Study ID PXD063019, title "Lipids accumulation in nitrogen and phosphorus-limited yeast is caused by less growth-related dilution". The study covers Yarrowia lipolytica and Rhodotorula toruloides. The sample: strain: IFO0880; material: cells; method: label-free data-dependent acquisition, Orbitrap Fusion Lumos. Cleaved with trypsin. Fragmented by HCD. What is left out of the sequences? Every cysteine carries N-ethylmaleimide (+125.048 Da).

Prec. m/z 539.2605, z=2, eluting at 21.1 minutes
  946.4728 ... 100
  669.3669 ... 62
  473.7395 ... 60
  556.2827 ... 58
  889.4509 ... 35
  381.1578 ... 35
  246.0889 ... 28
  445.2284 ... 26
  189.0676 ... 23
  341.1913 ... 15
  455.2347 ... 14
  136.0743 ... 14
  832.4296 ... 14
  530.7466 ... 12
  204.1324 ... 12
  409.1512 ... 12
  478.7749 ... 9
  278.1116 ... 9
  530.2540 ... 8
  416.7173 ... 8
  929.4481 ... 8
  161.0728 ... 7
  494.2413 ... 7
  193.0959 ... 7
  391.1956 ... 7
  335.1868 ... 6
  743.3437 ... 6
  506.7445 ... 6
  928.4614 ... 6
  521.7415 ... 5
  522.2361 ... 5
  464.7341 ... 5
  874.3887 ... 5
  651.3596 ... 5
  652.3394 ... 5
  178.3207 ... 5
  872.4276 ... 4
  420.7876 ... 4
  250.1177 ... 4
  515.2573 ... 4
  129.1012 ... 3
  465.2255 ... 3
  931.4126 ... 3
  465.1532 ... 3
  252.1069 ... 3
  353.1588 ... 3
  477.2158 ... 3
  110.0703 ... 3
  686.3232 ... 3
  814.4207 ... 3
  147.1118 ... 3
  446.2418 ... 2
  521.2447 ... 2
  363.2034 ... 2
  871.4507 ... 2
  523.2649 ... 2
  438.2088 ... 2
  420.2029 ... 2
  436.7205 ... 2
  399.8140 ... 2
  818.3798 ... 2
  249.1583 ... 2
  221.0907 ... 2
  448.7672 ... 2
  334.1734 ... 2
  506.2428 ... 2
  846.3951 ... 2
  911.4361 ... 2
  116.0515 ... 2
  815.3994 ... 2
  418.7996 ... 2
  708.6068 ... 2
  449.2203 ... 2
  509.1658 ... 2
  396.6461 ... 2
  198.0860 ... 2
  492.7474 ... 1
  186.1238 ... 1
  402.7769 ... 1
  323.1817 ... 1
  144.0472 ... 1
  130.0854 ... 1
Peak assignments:
y1: 147.1118
y2: 204.1324
y3: 341.1913
y4: 455.2347
y5: 556.2827
y6: 669.3669
y6 2+: 335.1868
y7: 832.4296
y7 2+: 416.7173
y8: 889.4509
y8 2+: 445.2284
y9: 946.4728
y9 2+: 473.7395
b2: 189.0676
b3: 246.0889
b4: 409.1512
b5: 522.2361
b8: 874.3887
b9: 931.4126
y1-H2O: 129.1012
y1-NH3: 130.0854
y2-H2O: 186.1238
y3-H2O: 323.1817
y4-NH3: 438.2088
y6-H2O: 651.3596
y6-NH3: 652.3394
y7-H2O: 814.4207
y7-NH3: 815.3994
y8-NH3: 872.4276
y8-NH3 2+: 436.7205
y9-H2O: 928.4614
y9-NH3: 929.4481
y9-H2O 2+: 464.7341
y9-NH3 2+: 465.2255
a2: 161.0728
a4: 381.1578
a5: 494.2413
a8: 846.3951
precursor-H2O 2+: 530.2540
precursor-NH3 2+: 530.7466
internal GY-CO: 193.0959
internal GY: 221.0907
internal NH: 252.1069
internal GGY: 278.1116
internal GYL: 334.1734
internal GGYL: 391.1956
Imm-H: 110.0703
Imm-Y: 136.0743
Suggested sequence: MGGYLTNHGK [confident, 99%]
PTMs: none; Mass error: -0.8 ppm; Explained intensity: 88%; Bond coverage: 9 of 9; Stretches of unproven order: none